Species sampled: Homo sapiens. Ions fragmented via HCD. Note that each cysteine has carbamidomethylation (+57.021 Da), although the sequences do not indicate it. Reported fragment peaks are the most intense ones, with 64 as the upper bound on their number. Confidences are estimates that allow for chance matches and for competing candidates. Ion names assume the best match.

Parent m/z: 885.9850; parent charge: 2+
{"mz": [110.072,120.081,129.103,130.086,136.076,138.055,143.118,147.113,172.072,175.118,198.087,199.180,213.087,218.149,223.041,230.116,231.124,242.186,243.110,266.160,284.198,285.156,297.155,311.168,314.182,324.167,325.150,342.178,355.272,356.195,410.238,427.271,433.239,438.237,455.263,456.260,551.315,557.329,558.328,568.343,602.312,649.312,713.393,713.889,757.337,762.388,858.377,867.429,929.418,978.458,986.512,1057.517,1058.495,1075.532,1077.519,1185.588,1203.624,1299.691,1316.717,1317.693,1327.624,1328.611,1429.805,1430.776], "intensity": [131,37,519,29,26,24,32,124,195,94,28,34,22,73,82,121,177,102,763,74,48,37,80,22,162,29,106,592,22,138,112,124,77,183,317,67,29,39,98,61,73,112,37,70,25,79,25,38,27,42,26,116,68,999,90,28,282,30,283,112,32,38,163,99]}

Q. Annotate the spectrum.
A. y1 +K 147.11; y2 +A 218.15; y4 +NT 433.24; y6 +SE 649.31; y7 +L 762.39; y9 +SE 978.46; y10 +P 1075.53; y11 +K 1203.62; y11++ 602.31; y12 +I 1316.72; y13 +I 1429.81; b2 +GN 172.07; b3 +A 243.11; b4 +V 342.18; b5 +I 455.26; b6 +I 568.34; y1-H2O 129.10; y1-NH3 130.09; y10-H2O 1057.52; y10-NH3 1058.50; y11-H2O 1185.59; y12-NH3 1299.69; b4-H2O 324.17; b4-NH3 325.15; b5-NH3 438.24; b6-NH3 551.32; a4 314.18; a5 427.27; IK internal 242.19; AVI internal 284.20; NAV internal 285.16; IIK internal 355.27

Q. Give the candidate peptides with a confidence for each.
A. {"GNAVIIKPSELSENTAK": 0.98}

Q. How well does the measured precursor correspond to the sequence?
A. Referenced to the computed m/z of 885.9834, the error is +1.8 ppm.